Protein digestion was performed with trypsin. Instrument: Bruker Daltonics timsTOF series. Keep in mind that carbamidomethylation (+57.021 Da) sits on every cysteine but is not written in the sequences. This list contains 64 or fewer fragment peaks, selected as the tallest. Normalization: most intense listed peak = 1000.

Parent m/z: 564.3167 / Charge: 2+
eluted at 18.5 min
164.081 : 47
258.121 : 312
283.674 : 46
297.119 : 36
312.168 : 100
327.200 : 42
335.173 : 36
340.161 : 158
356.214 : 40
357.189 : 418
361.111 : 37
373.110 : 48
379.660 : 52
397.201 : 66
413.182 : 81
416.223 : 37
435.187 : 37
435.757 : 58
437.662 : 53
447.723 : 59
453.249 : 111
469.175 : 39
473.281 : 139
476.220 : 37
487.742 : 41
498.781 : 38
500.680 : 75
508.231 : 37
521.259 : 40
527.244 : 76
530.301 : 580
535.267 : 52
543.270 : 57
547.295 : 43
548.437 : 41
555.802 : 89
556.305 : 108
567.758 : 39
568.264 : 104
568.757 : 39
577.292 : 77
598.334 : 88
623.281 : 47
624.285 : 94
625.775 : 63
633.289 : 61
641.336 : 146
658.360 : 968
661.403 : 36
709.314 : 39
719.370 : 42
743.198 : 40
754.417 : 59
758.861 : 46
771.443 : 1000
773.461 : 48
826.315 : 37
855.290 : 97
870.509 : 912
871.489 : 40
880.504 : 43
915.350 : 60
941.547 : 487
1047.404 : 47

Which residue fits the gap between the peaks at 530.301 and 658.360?
That is a gap of 128.059, so it matches glutamine (Q) (residue mass 128.059).

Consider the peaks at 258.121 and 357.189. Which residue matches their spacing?
The step is 99.068; valine (V) has residue mass 99.068 and matches it.

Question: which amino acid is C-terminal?
Arginine, i.e. R.

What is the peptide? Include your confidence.
1. WAVIQGQAVR, 99%

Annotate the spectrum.
  473.281 y4
  530.301 y5
  658.360 y6
  771.443 y7
  870.509 y8
  435.757 y8^2
  941.547 y9
  258.121 b2
  357.189 b3
  598.334 b5
  641.336 y6-17
  754.417 y7-17
  555.802 precursor-17^2
  556.305 precursor-17^2 M+1

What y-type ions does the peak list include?
y4, y5, y6, y7, y8 and y9.

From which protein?
Mitotic interactor and substrate of PLK1 (MISP, Q8IVT2), residues 144 to 153.

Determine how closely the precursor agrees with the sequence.
The theoretical value, m/z 564.3196, yields a relative error of -5.2 ppm.

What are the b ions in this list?
b2, b3 and b5.